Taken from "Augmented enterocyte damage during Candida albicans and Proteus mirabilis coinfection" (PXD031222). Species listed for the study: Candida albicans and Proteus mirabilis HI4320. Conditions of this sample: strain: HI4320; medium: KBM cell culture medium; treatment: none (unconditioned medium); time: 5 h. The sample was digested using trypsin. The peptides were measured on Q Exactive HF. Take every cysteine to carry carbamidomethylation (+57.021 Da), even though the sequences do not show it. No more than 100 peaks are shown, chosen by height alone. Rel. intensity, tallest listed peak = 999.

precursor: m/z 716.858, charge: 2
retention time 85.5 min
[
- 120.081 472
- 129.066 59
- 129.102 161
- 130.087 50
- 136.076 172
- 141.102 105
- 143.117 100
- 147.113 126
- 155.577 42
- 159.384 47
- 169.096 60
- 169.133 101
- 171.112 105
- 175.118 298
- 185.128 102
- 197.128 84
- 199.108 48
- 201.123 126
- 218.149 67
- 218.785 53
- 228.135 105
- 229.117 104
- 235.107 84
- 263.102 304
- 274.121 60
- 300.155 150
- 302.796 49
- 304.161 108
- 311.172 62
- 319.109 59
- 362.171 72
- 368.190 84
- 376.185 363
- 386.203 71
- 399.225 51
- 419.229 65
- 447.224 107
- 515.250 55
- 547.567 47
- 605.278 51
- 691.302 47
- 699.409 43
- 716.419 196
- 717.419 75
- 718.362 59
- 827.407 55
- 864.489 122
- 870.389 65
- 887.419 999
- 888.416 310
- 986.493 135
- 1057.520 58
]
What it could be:
  FDLAVPVNSGEER: 0.99
Mods: none; Formula: C62H97N17O22; Matched intensity: 67%; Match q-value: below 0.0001; Protein: Translocation and assembly module subunit TamA (PMI3390, B4F291); Position in protein: 556-568; Protein's organism: Proteus mirabilis; Observed mass: 1431.701 Da; Residues the ladder does not order: F1-D2, P6-V7, N8-E11
Fragment matches: 175.118 is y1 +R, 304.161 is y2 +E, 691.302 is y6, 887.419 is y8 +PV, 986.493 is y9 +V, 1057.520 is y10 +A, 263.102 is b2 +FD, 376.185 is b3 +L, 447.224 is b4 +A, 870.389 is y8-NH3, 235.107 is a2, 419.229 is a4, 143.117 is AV-CO internal, 169.133 is VP-CO internal, 171.112 is AV internal, 185.128 is LA internal, 197.128 is VP internal, 201.123 is DL-CO internal, 229.117 is DL internal, 300.155 is DLA internal, 311.172 is PVN internal, 399.225 is DLAV internal, 120.081 is imm. F, 888.416 is y8 13C